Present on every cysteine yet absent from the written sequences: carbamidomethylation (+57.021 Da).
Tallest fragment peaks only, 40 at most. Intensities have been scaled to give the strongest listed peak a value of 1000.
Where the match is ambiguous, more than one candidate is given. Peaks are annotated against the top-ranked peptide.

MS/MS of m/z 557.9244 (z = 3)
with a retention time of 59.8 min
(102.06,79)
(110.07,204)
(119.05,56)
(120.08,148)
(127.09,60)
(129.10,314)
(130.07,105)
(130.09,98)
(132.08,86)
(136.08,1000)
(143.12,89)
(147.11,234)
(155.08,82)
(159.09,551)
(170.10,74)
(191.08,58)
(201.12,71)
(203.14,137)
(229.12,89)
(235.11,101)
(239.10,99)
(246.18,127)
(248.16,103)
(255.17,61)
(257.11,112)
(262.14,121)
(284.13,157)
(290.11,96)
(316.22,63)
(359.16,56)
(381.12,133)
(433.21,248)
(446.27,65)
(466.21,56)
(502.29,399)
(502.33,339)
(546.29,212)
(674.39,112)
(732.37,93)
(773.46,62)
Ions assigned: {"y1": 147.11, "y2": 262.14, "y4": 433.21, "y5": 546.29, "y6": 732.37, "b3": 381.12, "y1-H2O": 129.10, "y1-NH3": 130.09, "y3-NH3": 359.16, "internal PG-CO": 127.09, "internal PG": 155.08, "internal PGE": 284.13, "imm(E)": 102.06, "imm(Y)": 136.08, "imm(W)": 159.09}
Peptide: YCGLPGEYWLGNDK
Match confidence: 90%
Competing matches: none in contention
Mods: only the fixed ones | Elemental formula: C76H106N18O23S | Theoretical neutral mass: 1670.7399 Da | Error: +6.9 ppm | Intensity explained: 54% | Cleavages seen: 6 of 13 | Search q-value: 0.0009 | Protein's organism: Equus caballus | Observed mass: 1670.751 Da | Residues the ladder does not order: Y1-G3, L4-Y8, G11-N12

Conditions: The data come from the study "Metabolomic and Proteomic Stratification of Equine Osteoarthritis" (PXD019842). The sample derives from Equus caballus. Recorded for this sample: material: synovial fluid; extract: ProteoMiner depleted. Proteolysis: trypsin. The instrument used was Q Exactive.